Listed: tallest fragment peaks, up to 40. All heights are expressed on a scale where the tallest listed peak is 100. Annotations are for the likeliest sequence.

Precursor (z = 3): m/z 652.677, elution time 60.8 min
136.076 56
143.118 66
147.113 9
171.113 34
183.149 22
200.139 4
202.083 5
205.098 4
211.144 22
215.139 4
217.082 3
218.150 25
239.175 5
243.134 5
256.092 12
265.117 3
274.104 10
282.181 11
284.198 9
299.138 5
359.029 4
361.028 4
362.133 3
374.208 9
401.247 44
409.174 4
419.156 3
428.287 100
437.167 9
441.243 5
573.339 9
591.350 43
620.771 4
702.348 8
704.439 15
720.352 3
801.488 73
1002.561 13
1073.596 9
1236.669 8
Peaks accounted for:
147.113 → y1
218.150 → y2
428.287 → y4
591.350 → y5
704.439 → y6
801.488 → y7
401.247 → y7^2
1002.561 → y9
1073.596 → y10
1236.669 → y11
171.113 → b2
284.198 → b3
720.352 → b7
200.139 → y2-H2O
702.348 → b7-H2O
143.118 → a2
183.149 → internal PL-CO
202.083 → internal SN
211.144 → internal PL
217.082 → internal SE
256.092 → internal GSE-H2O
274.104 → internal GSE
282.181 → internal PLA
374.208 → internal PLY
437.167 → internal GSEY
136.076 → imm(Y)
Suggested sequence: GLLGSEYYASNPLYPLAK
Confidence: high
Molecular formula: C92H138N20O27; Monoisotopic mass: 1955.0040 Da; Matched intensity: 91%; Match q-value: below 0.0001

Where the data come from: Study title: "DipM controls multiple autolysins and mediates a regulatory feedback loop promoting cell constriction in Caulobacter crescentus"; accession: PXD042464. Organism of origin: Caulobacter vibrioides. The sample: strain: NA1000 derivative; material: cells; extract: anti-FLAG co-immunoprecipitation after formaldehyde crosslinking. Peptides were produced with trypsin as the protease. Fragmentation was carried out by HCD, with Q Exactive Plus as the instrument.